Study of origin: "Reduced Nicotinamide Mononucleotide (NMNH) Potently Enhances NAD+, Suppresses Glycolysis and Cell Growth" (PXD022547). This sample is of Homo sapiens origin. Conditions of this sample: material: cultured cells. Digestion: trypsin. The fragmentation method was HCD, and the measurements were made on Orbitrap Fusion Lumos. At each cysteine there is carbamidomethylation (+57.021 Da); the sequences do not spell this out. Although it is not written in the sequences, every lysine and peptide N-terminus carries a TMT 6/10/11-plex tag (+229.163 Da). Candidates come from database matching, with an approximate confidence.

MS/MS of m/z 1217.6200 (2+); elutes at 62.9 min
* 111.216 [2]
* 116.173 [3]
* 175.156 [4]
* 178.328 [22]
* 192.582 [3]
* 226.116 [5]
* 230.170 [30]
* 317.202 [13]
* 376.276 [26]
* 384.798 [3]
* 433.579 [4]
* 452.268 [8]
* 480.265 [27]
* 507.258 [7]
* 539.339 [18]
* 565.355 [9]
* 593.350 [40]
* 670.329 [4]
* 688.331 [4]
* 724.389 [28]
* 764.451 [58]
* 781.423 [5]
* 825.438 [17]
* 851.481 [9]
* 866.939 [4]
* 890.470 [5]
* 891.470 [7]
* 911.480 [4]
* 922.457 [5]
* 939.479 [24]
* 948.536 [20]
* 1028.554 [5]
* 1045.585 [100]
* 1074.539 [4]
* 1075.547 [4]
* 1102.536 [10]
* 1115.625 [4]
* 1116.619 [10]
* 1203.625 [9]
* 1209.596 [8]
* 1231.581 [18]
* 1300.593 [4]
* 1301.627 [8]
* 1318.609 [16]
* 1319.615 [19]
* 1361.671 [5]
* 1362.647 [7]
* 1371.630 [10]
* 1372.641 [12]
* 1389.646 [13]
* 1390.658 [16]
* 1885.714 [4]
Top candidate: SYLMTNYESAPPSPQYK, 0.99
Calculated monoisotopic mass: 2433.2292 Da; Error: -1.5 ppm; Matched intensity: 82%; Bond coverage: 15 of 16; Protein's organism: Homo sapiens; Precursor neutral mass: 2433.225 Da; Stretches of unproven order: P14-Q15
Labelled peaks:
y_1 +K: 376.276
y_2 +Y: 539.339
y_4 +PQ: 764.451
y_5 +S: 851.481
y_6 +P: 948.536
y_7 +P: 1045.585
y_8 +A: 1116.619
b_1 +S: 317.202
b_2 +Y: 480.265
b_3 +L: 593.350
b_4 +M: 724.389
b_5 +T: 825.438
b_6 +N: 939.479
b_7 +Y: 1102.536
b_8 +E: 1231.581
b_9 +S: 1318.609
b_10 +A: 1389.646
y_7-NH3: 1028.554
b_6-NH3: 922.457
b_9-H2O: 1300.593
b_10-H2O: 1371.630
b_10-NH3: 1372.641
a_2: 452.268
a_3: 565.355
a_6: 911.480
int PQ: 226.116
int PPSPQ: 507.258
cleaved tag: 230.170
b_9 13C: 1319.615
b_10 13C: 1390.658